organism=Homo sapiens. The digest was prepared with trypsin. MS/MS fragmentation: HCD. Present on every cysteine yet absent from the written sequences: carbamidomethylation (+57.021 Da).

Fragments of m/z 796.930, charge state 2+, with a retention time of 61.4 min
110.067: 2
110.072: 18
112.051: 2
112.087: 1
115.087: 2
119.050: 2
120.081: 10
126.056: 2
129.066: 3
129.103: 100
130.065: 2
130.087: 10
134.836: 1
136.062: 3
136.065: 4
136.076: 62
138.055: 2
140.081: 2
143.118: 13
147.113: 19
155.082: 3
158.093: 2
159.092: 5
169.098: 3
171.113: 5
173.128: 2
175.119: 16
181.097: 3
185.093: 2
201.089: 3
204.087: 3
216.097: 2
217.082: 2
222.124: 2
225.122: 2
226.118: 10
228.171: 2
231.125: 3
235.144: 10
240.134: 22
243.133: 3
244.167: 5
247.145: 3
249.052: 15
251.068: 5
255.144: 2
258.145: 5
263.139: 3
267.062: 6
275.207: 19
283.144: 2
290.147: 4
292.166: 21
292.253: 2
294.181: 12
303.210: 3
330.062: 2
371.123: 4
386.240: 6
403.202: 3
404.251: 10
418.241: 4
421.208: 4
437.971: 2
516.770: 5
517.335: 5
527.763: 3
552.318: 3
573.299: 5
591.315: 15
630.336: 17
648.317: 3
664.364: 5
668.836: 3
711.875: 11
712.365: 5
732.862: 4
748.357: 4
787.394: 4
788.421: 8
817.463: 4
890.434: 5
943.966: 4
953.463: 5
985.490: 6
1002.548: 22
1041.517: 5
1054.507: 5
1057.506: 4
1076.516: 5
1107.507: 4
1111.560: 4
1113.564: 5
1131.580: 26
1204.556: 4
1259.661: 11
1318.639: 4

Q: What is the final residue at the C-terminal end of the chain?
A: Lysine [K].

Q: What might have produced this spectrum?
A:
#1 GLYKEGQNWLEKK (confidence 99%)

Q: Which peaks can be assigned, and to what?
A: 147.11 = y1; 275.21 = y2; 404.25 = y3; 517.34 = y4; 817.46 = y6; 1002.55 = y8; 1131.58 = y9; 1259.66 = y10; 630.34 = y10²⁺; 711.88 = y11²⁺; 171.11 = b2; 591.32 = b5; 890.43 = b8; 1076.52 = b9; 1318.64 = b11; 129.10 = y1-H2O; 130.09 = y1-NH3; 386.24 = y3-H2O; 1113.56 = y9-H2O; 573.30 = b5-H2O; 143.12 = a2; 788.42 = prec-NH3²⁺; 225.12 = internal-LE-H2O; 240.13 = internal-KE-H2O; 243.13 = internal-LE; 258.15 = internal-KE; 292.17 = internal-YK; 421.21 = internal-YKE; 136.08 = imm. Y; 159.09 = imm. W